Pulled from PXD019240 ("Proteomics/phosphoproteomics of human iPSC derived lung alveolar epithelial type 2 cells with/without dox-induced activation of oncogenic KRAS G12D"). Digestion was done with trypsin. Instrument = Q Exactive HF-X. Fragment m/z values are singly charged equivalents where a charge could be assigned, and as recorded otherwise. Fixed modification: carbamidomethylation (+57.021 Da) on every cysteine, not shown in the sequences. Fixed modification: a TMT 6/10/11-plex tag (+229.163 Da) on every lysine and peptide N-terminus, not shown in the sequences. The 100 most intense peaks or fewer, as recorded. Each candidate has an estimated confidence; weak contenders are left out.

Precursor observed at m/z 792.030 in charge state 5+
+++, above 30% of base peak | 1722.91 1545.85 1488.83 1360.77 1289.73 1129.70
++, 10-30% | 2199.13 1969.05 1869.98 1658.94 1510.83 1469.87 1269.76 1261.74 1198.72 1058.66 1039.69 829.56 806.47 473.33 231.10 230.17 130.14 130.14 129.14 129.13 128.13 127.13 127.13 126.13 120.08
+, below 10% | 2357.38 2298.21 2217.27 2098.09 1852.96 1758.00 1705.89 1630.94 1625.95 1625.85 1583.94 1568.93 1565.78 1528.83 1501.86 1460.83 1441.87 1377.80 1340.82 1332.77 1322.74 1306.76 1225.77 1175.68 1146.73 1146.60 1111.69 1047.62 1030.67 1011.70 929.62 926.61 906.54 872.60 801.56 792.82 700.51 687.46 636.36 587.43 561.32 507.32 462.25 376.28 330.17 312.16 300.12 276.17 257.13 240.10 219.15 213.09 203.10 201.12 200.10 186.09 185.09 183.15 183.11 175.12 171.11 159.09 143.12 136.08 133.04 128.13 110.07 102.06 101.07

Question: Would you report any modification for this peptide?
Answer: No reportable modification.

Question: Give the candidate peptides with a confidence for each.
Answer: KLTAGEACAQGLVTEVFPDSTFQKEVWTR, probability 99%

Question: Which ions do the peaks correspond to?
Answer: Imm-Q (101.07); Imm-E (102.06); Imm-F (120.08); reporter (126.13); reporter (127.13); reporter (127.13); reporter (128.13); reporter (128.13); reporter (129.13); reporter (129.14); reporter (130.14); reporter (130.14); Imm-C(cam) (133.04); GL-CO internal (143.12); Imm-W (159.09); GL internal (171.11); y(1) (175.12); VT-H2O internal (183.11); PD-CO internal (185.09); QG internal (186.09); AQ internal (200.10); VT internal (201.12); TE-CO internal (203.10); PD internal (213.09); cleaved tag (230.17); TE internal (231.10); AQG internal (257.13); y(2) (276.17); VTE-H2O internal (312.16); VTE internal (330.17); y(3) (462.25); y(4) (561.32); b(1) (587.43); b(8)-H2O++ (636.36); b(2) (700.51); b(3) (801.56); b(4) (872.60); b(5) (929.62); a(6) (1030.67); y(6) (1047.62); b(6) (1058.66); b(7)-H2O (1111.69); b(7) (1129.70); y(7) (1175.68); a(8) (1261.74); b(8) (1289.73); y(8) (1322.74); a(9) (1332.77); b(9) (1360.77); a(10) (1460.83); b(10) (1488.83); y(10) (1510.83); b(11)-NH3 (1528.83); b(11) (1545.85); y(11) (1625.85); a(12) (1630.94); b(12) (1658.94); y(12)-NH3 (1705.89); y(12) (1722.91); b(13) (1758.00); y(13)-NH3 (1852.96); y(13) (1869.98); y(14) (1969.05); y(15) (2098.09); y(16) (2199.13); y(17) (2298.21)

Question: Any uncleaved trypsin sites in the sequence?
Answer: Missed sites: 2, after K1 and K24.

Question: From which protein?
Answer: Enoyl-CoA delta isomerase 2 (ECI2, O75521), residues 305 to 333.

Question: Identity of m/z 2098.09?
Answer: Ion: y(15). m/z: 2098.09. Corresponds to the last 15 residues (EVFPDSTFQKEVWTR), charge 1+.